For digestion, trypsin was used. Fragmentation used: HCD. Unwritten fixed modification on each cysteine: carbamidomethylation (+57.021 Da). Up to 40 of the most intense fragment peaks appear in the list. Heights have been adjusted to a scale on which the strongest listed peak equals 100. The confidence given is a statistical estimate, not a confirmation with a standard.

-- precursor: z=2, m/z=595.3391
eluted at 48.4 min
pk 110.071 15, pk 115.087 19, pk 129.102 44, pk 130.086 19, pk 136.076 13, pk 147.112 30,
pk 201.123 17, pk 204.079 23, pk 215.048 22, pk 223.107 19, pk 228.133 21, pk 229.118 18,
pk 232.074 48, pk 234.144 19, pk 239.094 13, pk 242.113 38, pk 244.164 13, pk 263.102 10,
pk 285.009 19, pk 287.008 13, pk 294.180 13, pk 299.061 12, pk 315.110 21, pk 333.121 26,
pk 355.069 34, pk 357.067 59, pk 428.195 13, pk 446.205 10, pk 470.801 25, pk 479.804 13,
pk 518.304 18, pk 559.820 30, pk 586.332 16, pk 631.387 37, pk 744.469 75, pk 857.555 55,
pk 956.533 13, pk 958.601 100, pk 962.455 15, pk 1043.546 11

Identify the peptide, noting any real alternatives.
1) ACTILLRGASK (99%)

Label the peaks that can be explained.
129.10 (y1-H2O), 130.09 (y1-NH3), 147.11 (y1), 204.08 (a2), 232.07 (b2), 234.14 (y2), 315.11 (b3-H2O), 333.12 (b3), 428.20 (b4-H2O), 446.21 (b4), 470.80 (y9-H2O++), 479.80 (y9++), 518.30 (y5), 559.82 (y10++), 586.33 (p-H2O++), 631.39 (y6), 744.47 (y7), 857.56 (y8), 956.53 (b9), 958.60 (y9)

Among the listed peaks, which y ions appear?
y1, y2, y5, y6, y7, y8, y9 and y10.

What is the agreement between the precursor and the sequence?
With a calculated m/z of 595.3397, the error comes to -1.0 ppm.

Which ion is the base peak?
The peak at m/z 958.601 is assigned to y9, which represents the last 9 residues (TILLRGASK), charge 1+.